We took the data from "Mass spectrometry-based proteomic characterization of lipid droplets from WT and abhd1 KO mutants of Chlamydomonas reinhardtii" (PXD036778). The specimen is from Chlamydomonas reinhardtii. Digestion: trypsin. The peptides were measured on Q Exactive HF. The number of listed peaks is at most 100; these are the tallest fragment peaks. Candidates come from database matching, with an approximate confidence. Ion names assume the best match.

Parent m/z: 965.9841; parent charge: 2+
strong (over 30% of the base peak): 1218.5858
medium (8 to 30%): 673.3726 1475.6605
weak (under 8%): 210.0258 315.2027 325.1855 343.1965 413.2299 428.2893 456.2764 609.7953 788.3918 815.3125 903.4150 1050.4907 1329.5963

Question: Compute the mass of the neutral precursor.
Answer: Applying (m/z − 1.00728) × 2 yields 1929.954 Da.

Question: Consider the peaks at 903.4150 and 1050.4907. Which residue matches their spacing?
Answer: The two peaks differ by 147.0757; this matches phenylalanine (F), residue mass 147.0684.

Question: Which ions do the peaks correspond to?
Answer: [(413.2299, "y3 +THR"), (673.3726, "y5 +FL"), (788.3918, "y6 +D"), (903.4150, "y7 +D"), (1050.4907, "y8 +F"), (1218.5858, "y10 +PA"), (609.7953, "y10++"), (1475.6605, "y12 +EQ"), (343.1965, "b4"), (456.2764, "b5 +L"), (1329.5963, "y11-NH3"), (325.1855, "b4-H2O"), (315.2027, "a4")]

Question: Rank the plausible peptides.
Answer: LGTALEQPAFDDFLTHR
Conf.: very high

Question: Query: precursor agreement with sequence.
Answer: Compared with the calculated m/z (965.9865), the error amounts to -2.5 ppm.